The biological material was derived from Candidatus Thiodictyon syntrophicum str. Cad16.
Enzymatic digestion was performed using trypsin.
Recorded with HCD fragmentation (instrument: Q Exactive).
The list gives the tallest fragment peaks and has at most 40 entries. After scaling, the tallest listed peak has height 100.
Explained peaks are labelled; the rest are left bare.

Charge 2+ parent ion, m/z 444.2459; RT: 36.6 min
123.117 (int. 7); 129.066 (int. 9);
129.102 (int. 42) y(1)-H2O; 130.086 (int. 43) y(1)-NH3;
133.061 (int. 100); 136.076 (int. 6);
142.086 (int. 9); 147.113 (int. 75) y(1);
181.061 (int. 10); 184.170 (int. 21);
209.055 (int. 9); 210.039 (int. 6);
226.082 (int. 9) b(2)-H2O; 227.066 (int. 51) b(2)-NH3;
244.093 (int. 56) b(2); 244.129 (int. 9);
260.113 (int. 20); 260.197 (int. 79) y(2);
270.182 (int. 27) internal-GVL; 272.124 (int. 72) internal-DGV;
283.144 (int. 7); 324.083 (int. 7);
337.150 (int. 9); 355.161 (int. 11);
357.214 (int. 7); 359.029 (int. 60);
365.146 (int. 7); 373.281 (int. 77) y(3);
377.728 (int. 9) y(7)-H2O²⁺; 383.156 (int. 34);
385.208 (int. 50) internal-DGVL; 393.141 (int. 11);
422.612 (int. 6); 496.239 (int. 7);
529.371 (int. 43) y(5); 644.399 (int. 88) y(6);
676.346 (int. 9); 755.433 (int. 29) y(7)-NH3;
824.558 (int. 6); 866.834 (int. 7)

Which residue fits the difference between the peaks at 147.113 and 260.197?
Between the peaks lies a gap of 113.084, matching leucine or isoleucine (L/I), for which the residue mass is 113.084.

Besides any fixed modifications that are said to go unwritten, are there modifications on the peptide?
Negative.

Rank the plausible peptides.
DQDGVLLK (confidence 99%)

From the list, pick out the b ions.
b2.

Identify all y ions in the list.
y1, y2, y3, y5 and y6.

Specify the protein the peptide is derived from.
Pyruvate dehydrogenase E1 component (THSYN_01165, A0A2K8U295), residues 303 to 310.

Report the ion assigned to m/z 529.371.
m/z 529.371: y(5), the last 5 residues (GVLLK), charge 1+.